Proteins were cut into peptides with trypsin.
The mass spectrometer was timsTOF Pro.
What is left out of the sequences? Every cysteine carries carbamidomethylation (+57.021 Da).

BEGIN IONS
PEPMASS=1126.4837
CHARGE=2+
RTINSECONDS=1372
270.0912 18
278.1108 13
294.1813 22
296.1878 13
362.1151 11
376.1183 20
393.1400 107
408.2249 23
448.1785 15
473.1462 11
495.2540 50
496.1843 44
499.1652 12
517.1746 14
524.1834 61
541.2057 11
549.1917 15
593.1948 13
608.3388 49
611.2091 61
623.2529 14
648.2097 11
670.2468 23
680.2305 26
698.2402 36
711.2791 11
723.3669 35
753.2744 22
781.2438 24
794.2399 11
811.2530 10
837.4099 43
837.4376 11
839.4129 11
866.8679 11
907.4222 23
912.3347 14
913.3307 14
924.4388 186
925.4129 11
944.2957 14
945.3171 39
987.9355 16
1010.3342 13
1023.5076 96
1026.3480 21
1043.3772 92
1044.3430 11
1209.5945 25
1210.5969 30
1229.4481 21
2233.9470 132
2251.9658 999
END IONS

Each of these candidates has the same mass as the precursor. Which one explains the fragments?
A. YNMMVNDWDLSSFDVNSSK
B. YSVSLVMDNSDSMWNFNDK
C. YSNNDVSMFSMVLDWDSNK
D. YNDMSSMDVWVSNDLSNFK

D, sequence YNDMSSMDVWVSNDLSNFK. How many b and y ions does each candidate match? 2 for A, 0 for B, 0 for C and 18 for D.

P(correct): 99%
Peak labels: 278.1108 = b2 | 294.1813 = y2 | 376.1183 = b3-NH3 | 393.1400 = b3 | 408.2249 = y3 | 495.2540 = y4 | 496.1843 = a4 | 524.1834 = b4 | 593.1948 = b5-H2O | 608.3388 = y5 | 611.2091 = b5 | 670.2468 = a6 | 680.2305 = b6-H2O | 698.2402 = b6 | 723.3669 = y6 | 837.4099 = y7 | 907.4222 = y8-NH3 | 924.4388 = y8 | 944.2957 = b8 | 987.9355 = y17^2+ | 1023.5076 = y9 | 1026.3480 = b9-NH3 | 1043.3772 = b9 | 1209.5945 = y10 | 1210.5969 = y10 isotope | 1229.4481 = b10 | 2251.9658 = precursor